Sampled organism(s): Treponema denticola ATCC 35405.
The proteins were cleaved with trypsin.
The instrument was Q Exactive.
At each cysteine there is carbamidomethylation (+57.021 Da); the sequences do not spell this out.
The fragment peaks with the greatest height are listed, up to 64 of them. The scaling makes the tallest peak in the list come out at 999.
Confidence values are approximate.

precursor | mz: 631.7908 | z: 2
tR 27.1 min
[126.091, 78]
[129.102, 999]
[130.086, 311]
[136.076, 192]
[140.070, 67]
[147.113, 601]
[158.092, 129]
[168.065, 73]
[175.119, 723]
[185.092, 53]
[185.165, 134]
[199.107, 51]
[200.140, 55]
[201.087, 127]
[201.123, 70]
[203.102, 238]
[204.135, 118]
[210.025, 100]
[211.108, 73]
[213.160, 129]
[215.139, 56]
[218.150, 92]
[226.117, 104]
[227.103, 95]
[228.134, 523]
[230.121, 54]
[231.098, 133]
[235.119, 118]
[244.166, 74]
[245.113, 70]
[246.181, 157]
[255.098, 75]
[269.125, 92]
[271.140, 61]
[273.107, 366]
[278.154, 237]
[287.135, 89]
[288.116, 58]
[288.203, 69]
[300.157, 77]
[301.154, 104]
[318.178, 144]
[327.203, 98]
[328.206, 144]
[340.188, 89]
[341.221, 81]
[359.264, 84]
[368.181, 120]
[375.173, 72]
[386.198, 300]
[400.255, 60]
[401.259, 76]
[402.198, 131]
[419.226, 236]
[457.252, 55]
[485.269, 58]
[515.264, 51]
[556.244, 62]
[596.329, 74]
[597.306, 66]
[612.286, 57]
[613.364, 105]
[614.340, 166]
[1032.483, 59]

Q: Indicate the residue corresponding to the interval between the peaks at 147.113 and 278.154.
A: Gap 131.041: methionine (M), residue mass 131.040.

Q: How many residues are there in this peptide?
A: Residue count: 10.

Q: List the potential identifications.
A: TEGYKQYDMK [99%]

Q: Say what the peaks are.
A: 129.102 -> y1-H2O+ | 130.086 -> y1-NH3+ | 136.076 -> immonium Y | 147.113 -> y1+ | 203.102 -> a2+ | 231.098 -> b2+ | 278.154 -> y2+ | 288.116 -> b3+ | 375.173 -> y3-H2O+ | 556.244 -> y4+ | 1032.483 -> y8+